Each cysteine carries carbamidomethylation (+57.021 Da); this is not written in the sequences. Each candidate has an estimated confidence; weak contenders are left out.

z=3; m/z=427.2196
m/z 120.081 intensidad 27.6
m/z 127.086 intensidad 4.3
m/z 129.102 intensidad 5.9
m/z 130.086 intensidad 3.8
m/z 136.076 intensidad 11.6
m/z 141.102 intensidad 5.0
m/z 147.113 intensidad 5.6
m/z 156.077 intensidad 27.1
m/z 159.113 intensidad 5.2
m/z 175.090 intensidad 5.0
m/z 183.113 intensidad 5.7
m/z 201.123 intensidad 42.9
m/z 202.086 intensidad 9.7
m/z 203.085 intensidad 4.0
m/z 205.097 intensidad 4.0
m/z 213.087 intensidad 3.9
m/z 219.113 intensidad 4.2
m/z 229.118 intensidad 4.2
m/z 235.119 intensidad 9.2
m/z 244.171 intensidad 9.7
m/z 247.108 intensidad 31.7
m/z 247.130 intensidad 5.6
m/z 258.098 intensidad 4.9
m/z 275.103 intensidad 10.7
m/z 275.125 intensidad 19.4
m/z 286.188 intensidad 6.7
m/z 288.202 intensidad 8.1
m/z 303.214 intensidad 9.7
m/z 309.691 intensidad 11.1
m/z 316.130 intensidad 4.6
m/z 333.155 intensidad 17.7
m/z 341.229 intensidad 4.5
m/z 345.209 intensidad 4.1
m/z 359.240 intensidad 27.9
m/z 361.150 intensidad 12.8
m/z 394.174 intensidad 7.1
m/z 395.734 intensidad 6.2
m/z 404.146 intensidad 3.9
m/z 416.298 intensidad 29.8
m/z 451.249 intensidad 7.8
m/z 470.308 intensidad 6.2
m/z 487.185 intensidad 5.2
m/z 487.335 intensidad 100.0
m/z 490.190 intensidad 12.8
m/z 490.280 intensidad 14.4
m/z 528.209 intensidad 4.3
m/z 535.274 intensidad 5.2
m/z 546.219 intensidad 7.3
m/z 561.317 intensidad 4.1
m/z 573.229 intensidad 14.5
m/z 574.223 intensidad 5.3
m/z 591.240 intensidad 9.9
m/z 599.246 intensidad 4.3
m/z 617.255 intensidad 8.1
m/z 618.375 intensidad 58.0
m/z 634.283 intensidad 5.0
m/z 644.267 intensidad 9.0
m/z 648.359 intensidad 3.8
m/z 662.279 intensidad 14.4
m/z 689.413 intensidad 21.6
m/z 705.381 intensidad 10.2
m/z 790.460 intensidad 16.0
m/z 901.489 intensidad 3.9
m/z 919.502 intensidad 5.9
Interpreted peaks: 487.335 y4 | 618.375 y5 | 247.108 int. T(-18.01)Y | 416.298 y3 | 689.413 y6 | 333.155 a3 | 790.460 y7 | 573.229 b5-H2O | 662.279 b6 | 361.150 b3 | 490.190 b4 | 136.076 imm Y | 309.691 y5(2+) | 591.240 b5 | 303.214 y2 | 244.171 y4(2+) | 644.267 b6-H2O | 451.249 y8-H2O(2+) | 286.188 y2-NH3 | 395.734 y7(2+) | 470.308 y4-NH3 | 129.102 y1-H2O | 919.502 y8 | 147.113 y1 | 175.090 int. AM-CO | 634.283 a6 | 341.229 int. AIR | 219.113 int. T(-18.01)Y-CO | 345.209 y6(2+) | 203.085 int. AM | 901.489 y8-H2O | 130.086 y1-NH3
Top hit: NT(-18.01)YETAMAIRK (confidence 0.45); else NTYE(-18.01)TAMAIRK (confidence 0.40)
Positional isomers that this scan does not fully resolve.
Protein match: Large ribosomal subunit protein uL22 (LOC113503318, A0A7E5WJV7)
Position in protein: 28-38
Protein's organism: Trichoplusia ni
Neutral mass: 1278.637 Da

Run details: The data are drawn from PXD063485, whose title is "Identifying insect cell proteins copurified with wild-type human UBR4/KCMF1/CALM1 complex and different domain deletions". Taxon: Trichoplusia ni. Sample details: strain: High Five cells; material: purified recombinant human UBR4/KCMF1/CALM1 complex with copurified insect proteins; extract: HisTrap affinity and size-exclusion purification. Protein digestion was performed with trypsin. Acquisition details: instrument Orbitrap Exploris 480, fragmentation HCD.